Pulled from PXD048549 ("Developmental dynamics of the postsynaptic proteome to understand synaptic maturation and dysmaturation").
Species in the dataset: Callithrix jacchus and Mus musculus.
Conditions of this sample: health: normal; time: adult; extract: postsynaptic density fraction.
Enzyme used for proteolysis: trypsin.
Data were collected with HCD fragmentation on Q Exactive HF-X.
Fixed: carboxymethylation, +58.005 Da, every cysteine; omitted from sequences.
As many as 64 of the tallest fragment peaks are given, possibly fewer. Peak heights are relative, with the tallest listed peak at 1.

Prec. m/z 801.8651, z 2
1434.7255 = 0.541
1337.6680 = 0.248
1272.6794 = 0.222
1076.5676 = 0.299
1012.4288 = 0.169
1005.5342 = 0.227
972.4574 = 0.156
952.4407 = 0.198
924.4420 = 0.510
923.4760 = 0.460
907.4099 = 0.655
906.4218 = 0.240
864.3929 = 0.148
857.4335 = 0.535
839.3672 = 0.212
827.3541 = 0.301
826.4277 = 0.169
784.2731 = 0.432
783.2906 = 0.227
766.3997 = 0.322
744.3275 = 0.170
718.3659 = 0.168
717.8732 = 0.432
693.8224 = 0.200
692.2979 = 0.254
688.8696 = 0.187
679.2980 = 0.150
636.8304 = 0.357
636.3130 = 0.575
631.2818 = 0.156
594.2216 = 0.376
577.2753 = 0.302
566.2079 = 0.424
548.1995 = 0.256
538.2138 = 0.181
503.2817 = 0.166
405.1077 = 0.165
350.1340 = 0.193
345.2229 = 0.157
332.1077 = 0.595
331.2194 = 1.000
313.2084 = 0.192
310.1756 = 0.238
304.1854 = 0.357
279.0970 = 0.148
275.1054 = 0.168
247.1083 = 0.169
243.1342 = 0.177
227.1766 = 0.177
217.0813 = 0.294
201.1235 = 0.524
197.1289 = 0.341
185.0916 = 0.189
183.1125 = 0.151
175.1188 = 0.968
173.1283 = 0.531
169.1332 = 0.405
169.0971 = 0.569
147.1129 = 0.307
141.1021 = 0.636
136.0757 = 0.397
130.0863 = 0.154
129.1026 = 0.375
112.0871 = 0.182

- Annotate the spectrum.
    175.1188 y1 +R
  331.2194 y2 +R
  924.4420 y7
  636.3130 y10 2+ +YAL
  693.8224 y11 2+ +D
  217.0813 b2 +SE
  332.1077 b3 +D
  566.2079 b5 +YA
  679.2980 b6 +L
  313.2084 y2-H2O
  906.4218 y7-H2O
  907.4099 y7-NH3
  548.1995 b5-H2O
  538.2138 a5
  350.1340 int. DYA
  594.2216 int. PSYMD
  112.0871 imm R-NH3
  136.0757 imm Y

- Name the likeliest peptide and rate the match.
  SEDYALPSYMDRR (prob. 0.99)

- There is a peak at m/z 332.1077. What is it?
  The m/z 332.1077 peak is b3, meaning the first 3 residues (SED), charge 1+.